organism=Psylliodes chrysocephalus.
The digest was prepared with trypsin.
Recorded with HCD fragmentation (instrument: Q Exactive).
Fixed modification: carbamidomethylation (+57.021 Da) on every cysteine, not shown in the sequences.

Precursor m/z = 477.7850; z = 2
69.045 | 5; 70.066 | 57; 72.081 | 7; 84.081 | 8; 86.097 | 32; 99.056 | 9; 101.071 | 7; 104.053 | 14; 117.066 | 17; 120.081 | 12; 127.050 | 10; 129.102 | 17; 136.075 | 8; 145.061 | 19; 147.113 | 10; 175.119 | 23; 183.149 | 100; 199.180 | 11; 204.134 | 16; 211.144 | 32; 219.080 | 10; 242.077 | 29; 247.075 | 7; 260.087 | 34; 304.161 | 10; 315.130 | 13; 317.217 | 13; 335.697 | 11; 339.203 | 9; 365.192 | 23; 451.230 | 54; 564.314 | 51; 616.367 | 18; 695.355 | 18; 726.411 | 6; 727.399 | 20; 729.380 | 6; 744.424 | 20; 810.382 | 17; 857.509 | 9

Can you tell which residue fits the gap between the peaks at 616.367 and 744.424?
The residue matching the gap of 128.057 is glutamine (Q), residue mass 128.059.

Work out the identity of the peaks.
183.149  a2
70.066  immonium P
86.097  immonium L/I
211.144  b2
727.399  y7-NH3
744.424  y7
616.367  y6
129.102  y1-H2O
204.134  y2
317.217  y3
147.113  y1
339.203  b3
857.509  y8
84.081  immonium K-NH3
101.071  immonium Q
726.411  y7-H2O

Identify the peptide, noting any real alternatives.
{"PIQGLELGK": "99%"}